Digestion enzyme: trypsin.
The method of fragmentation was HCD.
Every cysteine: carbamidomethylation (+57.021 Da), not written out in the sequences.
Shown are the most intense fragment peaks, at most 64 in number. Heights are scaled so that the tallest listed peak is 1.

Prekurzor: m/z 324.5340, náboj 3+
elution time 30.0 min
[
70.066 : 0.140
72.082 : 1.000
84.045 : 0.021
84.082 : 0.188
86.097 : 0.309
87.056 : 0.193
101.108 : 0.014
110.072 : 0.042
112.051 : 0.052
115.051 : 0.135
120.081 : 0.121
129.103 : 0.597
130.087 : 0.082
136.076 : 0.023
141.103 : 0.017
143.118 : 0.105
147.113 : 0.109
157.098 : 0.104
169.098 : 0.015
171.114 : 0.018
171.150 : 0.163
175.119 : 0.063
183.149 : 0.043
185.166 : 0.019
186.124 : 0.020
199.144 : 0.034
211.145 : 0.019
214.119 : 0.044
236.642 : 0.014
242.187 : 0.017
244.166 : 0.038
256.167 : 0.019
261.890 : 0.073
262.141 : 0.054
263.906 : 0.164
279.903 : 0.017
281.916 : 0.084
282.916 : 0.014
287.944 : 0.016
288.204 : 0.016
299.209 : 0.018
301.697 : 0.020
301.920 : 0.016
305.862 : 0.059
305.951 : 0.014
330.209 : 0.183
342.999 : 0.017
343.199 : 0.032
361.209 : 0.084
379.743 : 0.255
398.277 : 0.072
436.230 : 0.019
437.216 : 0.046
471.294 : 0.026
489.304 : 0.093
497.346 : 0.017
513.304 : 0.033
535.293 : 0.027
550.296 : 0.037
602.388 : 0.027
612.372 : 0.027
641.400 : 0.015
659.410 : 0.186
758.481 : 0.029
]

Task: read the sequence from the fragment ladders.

The precursor, m/z 324.5340 with charge state 3+, has neutral mass 970.580 Da.

y ladder (C-terminus first), start = water + proton (19.018):
y1 147.113: +128.095 = K
y2 262.141: +115.028 = D
y3 361.209: +99.068 = V
y4 489.304: +128.095 = K
y5 602.388: +113.084 = L/I
y6 659.410: +57.022 = G
y7 758.481: +99.071 = V
From the final y ion to the whole peptide (MH+): 213.11 = a gap, perhaps G + R, or N + V

We read the b series from the N-terminus, starting from a proton (1.007):
b? 115.051: +114.044 = maybe N, or G + G
b? 214.119: +99.068 = V

Putting the steps together: {114.044}VVGLKVDK. This is not a full sequence. Each L may be isoleucine.

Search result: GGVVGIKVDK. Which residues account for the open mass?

114.044 Da is GG, whose residues add up to 114.043.
Whole peptide: calculated 970.581 Da, measured 970.580.

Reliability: near certain
Ions assigned: y1+ at 147.113 | y2+ at 262.141 | y3+ at 361.209 | y4+ at 489.304 | y5+ at 602.388 | y5++ at 301.697 | y6+ at 659.410 | y6++ at 330.209 | y7+ at 758.481 | y7++ at 379.743 | b2+ at 115.051 | b3+ at 214.119 | y1-H2O+ at 129.103 | y1-NH3+ at 130.087 | y3-H2O+ at 343.199 | y4-H2O+ at 471.294 | y4-NH3++ at 236.642 | y6-H2O+ at 641.400 | a2+ at 87.056 | a3+ at 186.124 | GI-CO internal at 143.118 | GV internal at 157.098 | GI internal at 171.114 | VV-CO internal at 171.150 | VV internal at 199.144 | IK internal at 242.187 | GVV internal at 256.167 | GIK internal at 299.209 | VGIK internal at 398.277 | V immonium at 72.082 | K-NH3 immonium at 84.082 | L/I immonium at 86.097 | K immonium at 101.108